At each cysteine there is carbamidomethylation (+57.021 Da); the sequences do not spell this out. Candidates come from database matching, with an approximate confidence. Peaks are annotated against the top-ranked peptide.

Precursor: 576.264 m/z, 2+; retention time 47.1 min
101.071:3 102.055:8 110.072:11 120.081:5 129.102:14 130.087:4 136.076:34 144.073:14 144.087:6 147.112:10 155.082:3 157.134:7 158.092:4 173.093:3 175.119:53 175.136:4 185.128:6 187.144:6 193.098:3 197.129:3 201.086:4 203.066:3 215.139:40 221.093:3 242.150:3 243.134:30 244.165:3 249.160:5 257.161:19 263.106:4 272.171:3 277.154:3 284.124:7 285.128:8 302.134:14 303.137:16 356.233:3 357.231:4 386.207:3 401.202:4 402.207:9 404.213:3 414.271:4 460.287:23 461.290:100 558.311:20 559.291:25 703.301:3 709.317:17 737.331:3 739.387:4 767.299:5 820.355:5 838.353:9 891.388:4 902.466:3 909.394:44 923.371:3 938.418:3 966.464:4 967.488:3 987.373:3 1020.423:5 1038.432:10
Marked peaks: 147.112: y1+ +K; 404.213: y3+ +QE; 709.317: y5+ +SW[Dioxidation]; 838.353: y6+ +E; 909.394: y7+ +A; 1038.432: y8+ +E; 243.134: b2+ +LE; 129.102: y1-H2O+; 130.087: y1-NH3+; 386.207: y3-H2O+; 891.388: y7-H2O+; 1020.423: y8-H2O+; 215.139: a2+; 101.071: Imm-Q; 102.055: Imm-E
Possible sequences:
* LEAESW[Dioxidation]QEK, probability 90%
Theoretical neutral mass: 1150.5142 Da
Share of listed intensity explained: 30%
Backbone bonds with an ion: 6 of 8
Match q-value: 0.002
Neutral mass: 1150.513 Da
Stretches of unproven order: S5-W6, Q7-E8

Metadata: Protein digestion was performed with trypsin. The fragments were produced by HCD.